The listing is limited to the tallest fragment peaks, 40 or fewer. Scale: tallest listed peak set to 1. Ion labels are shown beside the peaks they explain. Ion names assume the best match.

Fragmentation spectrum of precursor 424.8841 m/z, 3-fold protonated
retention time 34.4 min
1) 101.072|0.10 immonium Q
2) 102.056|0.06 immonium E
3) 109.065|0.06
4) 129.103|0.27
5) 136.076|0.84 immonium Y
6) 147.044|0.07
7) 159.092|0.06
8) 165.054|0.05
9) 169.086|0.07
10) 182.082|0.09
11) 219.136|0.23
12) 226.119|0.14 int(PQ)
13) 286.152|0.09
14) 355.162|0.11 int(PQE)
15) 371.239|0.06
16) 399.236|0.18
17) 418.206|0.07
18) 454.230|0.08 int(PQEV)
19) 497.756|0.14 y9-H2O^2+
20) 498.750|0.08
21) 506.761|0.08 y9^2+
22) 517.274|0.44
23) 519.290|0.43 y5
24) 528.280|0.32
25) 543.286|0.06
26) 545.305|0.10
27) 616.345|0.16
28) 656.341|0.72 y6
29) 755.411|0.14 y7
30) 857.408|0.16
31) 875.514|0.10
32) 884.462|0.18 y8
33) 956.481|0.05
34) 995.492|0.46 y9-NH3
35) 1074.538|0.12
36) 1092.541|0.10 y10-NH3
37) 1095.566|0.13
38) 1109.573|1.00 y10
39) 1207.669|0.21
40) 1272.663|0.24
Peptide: YPQEVHGSSRL (99%)
Modifications: none; Monoisotopic mass: 1271.6258 Da; Taxon: Homo sapiens; Observed mass: 1271.630 Da; Stretches of unproven order: G7-L11

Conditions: Organism of origin: Homo sapiens. Conditions of this sample: extract: MHC class I immunoprecipitated peptides. Note that the peptides were measured with no protease digestion. MS/MS acquired on orbitrap.